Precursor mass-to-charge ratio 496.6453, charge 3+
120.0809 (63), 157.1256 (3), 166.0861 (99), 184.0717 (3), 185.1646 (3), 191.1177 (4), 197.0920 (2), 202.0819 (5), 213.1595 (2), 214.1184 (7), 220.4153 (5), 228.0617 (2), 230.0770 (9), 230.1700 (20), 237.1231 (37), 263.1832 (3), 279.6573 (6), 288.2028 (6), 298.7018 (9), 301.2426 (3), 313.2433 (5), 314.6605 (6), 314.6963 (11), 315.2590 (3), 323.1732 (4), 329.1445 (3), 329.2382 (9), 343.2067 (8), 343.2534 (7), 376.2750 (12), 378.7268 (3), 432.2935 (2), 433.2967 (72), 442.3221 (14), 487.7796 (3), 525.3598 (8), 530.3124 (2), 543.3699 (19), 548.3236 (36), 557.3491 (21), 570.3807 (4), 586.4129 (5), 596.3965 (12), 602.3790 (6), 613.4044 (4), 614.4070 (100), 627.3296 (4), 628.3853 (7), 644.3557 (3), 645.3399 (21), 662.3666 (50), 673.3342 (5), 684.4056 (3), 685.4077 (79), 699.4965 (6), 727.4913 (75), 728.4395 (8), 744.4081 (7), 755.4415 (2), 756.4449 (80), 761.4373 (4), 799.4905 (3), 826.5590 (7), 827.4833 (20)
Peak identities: 376.2750 y1 +K(tmt), 433.2967 y2 +G, 548.3236 y3 +D, 662.3666 y4 +N, 761.4373 y5 +V, 329.2382 b1 +(tmt)-V, 442.3221 b2 +L, 543.3699 b3 +T, 614.4070 b4 +A, 727.4913 b5 +L, 826.5590 b6 +V, 530.3124 y3-H2O, 644.3557 y4-H2O, 645.3399 y4-NH3, 323.1732 y4-NH3^2, 744.4081 y5-NH3, 525.3598 b3-H2O, 596.3965 b4-H2O, 301.2426 a1, 586.4129 a4, 699.4965 a5, 185.1646 internal LV-CO, 202.0819 internal ND-CO, 213.1595 internal LV, 214.1184 internal VN, 230.0770 internal ND, 329.1445 internal VND, 230.1700 intact tag
Likeliest peptide: (tmt)-VLTALVNDGK(tmt)
Certainty: secure
Next best: n/a
Modified residues: a TMT 6/10/11-plex tag on the N-terminus and a TMT 6/10/11-plex tag on K10
Calculated monoisotopic mass: 1486.9125 Da
Share of listed intensity explained: 49%
Bonds covered: 9 of 9
From protein: Dissimilatory sulfite reductase-asociated protein DsvD (DQK91_03405, A0A6P1ZJF5)
Observed mass: 1486.914 Da

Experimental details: The sample comes from Oceanidesulfovibrio marinus. Conditions of this sample: run type: fraction series; strain: CS1; material: cells. Protease: trypsin. Fragment spectra were generated by HCD and measured on Q Exactive Plus.